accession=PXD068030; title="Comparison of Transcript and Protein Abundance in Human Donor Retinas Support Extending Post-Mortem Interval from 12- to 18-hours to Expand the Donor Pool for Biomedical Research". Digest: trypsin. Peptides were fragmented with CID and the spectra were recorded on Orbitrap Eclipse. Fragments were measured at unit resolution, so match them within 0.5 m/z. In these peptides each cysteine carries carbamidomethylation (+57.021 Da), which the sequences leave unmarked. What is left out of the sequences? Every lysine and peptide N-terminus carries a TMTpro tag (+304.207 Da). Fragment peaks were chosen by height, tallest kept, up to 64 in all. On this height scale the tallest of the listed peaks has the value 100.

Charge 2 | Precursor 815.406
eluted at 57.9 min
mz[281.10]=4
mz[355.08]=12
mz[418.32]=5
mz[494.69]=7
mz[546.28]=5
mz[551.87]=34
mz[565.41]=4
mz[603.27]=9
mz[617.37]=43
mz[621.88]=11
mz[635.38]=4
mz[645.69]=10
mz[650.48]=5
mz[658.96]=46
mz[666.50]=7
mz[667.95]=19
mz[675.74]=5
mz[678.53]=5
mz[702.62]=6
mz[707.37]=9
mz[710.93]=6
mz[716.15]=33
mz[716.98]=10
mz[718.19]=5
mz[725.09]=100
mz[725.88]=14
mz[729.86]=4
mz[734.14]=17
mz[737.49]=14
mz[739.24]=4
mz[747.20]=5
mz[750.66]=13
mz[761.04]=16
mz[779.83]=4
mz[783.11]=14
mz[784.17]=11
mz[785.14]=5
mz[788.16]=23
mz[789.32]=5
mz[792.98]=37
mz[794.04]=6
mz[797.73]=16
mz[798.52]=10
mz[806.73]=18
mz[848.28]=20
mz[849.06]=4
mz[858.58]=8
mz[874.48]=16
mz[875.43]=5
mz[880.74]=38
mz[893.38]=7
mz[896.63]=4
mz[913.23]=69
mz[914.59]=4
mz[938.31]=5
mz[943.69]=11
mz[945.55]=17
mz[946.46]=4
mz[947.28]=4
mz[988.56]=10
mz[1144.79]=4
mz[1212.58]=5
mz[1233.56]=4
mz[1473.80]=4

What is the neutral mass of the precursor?
1628.797 Da, calculated as (m/z − 1.00728) × 2.

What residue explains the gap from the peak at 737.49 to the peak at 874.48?
The gap equals 136.99 and corresponds to histidine (H), which has a residue mass of 137.06.

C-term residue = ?
Tyrosine [Y].

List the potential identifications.
LFTAHNNMTNY
ID confidence: 99%
Close rivals: none close

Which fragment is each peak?
* 725.09 = b10^2
* 617.37 = b8^2
* 551.87 = b7^2
* 667.95 = b9^2
* 806.73 = prec-18^2
* 874.48 = b5
* 737.49 = b4
* 988.56 = b6
* 666.50 = b3
* 893.38 = y7
* 1212.58 = y10
* 418.32 = b1
* 739.24 = y6-17
* 565.41 = b2
* 1233.56 = b8

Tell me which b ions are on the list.
b1, b2, b3, b4, b5, b6, b7, b8, b9 and b10.

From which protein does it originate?
ATP-dependent RNA helicase A (DHX9, Q08211), residues 738 to 748.